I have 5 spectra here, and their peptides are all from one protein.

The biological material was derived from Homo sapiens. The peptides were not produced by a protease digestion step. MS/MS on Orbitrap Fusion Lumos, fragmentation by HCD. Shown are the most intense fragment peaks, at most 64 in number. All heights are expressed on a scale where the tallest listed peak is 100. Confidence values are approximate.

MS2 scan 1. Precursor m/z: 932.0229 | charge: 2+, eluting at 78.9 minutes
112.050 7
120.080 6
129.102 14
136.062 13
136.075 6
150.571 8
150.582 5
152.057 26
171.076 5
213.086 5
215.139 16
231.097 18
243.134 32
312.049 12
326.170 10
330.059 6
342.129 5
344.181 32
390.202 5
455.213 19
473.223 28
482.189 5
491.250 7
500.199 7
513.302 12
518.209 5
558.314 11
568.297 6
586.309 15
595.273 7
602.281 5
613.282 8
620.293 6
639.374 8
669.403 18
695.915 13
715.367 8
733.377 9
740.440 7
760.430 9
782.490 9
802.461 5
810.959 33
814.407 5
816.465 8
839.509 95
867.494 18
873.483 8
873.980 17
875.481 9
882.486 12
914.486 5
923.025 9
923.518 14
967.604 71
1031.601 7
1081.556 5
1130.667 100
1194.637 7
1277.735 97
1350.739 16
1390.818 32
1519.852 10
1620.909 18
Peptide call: LETELFYKGIRPAINV
Probability: 99%
Peak labels:
120.080	F immonium
136.075	Y immonium
213.086	int ET-H2O
215.139	a2
231.097	int ET
243.134	b2
326.170	b3-H2O
344.181	b3
390.202	int ELF
455.213	b4-H2O
473.223	b4
491.250	int TELF
513.302	y5
558.314	a5
568.297	b5-H2O
586.309	b5
639.374	y11++
669.403	y6
695.915	y12++
715.367	b6-H2O
733.377	b6
760.430	y13++
782.490	y7
810.959	y14++
816.465	b14++
839.509	y8
873.483	b15++
875.481	y15++
923.025	p-H2O++
967.604	y9
1081.556	b9
1130.667	y10
1194.637	b10
1277.735	y11
1350.739	b11
1390.818	y12
1519.852	y13
1620.909	y14

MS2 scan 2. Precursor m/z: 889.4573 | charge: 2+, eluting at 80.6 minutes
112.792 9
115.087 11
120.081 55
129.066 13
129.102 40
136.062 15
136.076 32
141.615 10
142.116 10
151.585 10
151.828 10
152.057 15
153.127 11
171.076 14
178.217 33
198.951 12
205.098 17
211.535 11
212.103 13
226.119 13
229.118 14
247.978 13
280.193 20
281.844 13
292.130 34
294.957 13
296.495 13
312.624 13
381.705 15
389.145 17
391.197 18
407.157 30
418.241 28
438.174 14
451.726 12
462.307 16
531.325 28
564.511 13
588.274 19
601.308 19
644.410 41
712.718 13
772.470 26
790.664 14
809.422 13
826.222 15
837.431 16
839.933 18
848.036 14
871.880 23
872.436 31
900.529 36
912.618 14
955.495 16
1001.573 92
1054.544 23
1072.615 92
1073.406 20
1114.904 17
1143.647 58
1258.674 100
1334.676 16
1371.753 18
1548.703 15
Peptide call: FGSDLDAATQQLLSRGV
Probability: 99%
Peak labels:
120.081	F immonium
205.098	b2
229.118	int DL
292.130	b3
389.145	b4-H2O
407.157	b4
418.241	y4
531.325	y5
644.410	y6
772.470	y7
900.529	y8
1001.573	y9
1072.615	y10
1143.647	y11
1258.674	y12
1371.753	y13

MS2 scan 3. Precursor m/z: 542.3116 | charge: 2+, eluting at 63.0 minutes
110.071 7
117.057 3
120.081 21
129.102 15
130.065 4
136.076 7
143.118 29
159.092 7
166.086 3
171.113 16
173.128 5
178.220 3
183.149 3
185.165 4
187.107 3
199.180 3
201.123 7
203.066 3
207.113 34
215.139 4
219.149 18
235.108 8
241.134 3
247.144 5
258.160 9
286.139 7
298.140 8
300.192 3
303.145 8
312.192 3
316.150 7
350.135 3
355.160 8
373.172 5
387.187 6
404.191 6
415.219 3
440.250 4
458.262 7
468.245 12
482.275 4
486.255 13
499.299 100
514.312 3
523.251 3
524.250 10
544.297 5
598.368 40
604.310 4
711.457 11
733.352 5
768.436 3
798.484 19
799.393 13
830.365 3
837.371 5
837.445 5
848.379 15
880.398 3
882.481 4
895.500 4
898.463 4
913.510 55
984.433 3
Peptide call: AVDSLVPIGRG
Probability: 99%
Peak labels:
143.118	a2
171.113	b2
173.128	int SL-CO
201.123	int SL
203.066	int DS
286.139	b3
298.140	int DSL-H2O
300.192	int SLV
316.150	int DSL
355.160	b4-H2O
373.172	b4
415.219	int VDSL
458.262	a5
468.245	b5-H2O
482.275	y5-NH3
486.255	b5
499.299	y5
598.368	y6
711.457	y7
798.484	y8
895.500	y9-H2O
913.510	y9
Likely interfering peptide: SFDETVTHF, 2+, precursor 541.74. Ions: y1 166.086, b2 235.108, y2 303.145, b3 350.135, y3 404.191, y5 604.310, y6 733.352, y7 848.379

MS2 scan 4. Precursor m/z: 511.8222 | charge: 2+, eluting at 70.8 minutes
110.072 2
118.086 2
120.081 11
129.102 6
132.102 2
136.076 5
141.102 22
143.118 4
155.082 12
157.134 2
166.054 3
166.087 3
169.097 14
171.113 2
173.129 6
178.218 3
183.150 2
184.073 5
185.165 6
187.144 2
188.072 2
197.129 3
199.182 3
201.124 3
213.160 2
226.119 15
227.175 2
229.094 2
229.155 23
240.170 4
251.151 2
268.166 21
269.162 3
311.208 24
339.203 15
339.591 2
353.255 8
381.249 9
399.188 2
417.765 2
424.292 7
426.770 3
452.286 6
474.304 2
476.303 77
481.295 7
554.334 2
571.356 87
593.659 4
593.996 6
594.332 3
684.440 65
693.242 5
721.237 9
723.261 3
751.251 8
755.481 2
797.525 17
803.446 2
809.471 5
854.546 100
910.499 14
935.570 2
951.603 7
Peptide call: APGIIPRISV
Probability: 99%
Peak labels:
118.086	y1
141.102	a2
143.118	int GI-CO
155.082	int PG
169.097	b2
171.113	int GI
173.129	int IS-CO
199.182	int II-CO
201.124	int IS
226.119	b3
227.175	int II
268.166	int PGI
311.208	a4
339.203	b4
381.249	int PGII
424.292	a5
452.286	b5
474.304	y4
476.303	y9++
554.334	y5-NH3
571.356	y5
684.440	y6
797.525	y7
854.546	y8
951.603	y9

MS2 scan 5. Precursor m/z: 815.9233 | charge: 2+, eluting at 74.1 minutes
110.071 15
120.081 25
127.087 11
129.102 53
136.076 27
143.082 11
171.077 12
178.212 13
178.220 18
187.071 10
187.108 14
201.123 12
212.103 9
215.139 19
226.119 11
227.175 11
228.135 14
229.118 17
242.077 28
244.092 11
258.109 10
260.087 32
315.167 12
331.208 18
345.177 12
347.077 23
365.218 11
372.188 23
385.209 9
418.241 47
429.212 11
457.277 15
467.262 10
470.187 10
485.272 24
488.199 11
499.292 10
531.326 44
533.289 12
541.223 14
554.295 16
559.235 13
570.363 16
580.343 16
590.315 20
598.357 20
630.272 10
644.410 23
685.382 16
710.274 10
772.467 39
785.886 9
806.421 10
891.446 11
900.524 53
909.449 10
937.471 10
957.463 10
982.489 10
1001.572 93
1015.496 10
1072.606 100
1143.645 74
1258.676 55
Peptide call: GSDLDAATQQLLSRGV
Probability: 99%
Peak labels:
143.082	int AA
187.071	int DA
201.123	int LS
227.175	int LL
229.118	int DL
242.077	b3-H2O
258.109	int DAA
260.087	b3
331.208	y3
372.188	int AATQ
418.241	y4
429.212	int ATQQ
470.187	b5-H2O
488.199	b5
531.326	y5
541.223	b6-H2O
559.235	b6
630.272	b7
644.410	y6
772.467	y7
900.524	y8
1001.572	y9
1072.606	y10
1143.645	y11
1258.676	y12

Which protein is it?
ATP synthase F(1) complex subunit alpha, mitochondrial (ATP5F1A, P25705).

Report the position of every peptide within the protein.
APGIIPRISV (176-185), AVDSLVPIGRG (195-205), LETELFYKGIRPAINV (395-410), FGSDLDAATQQLLSRGV (449-465), GSDLDAATQQLLSRGV (450-465).

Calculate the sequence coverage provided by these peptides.
10% (54 of 553 residues).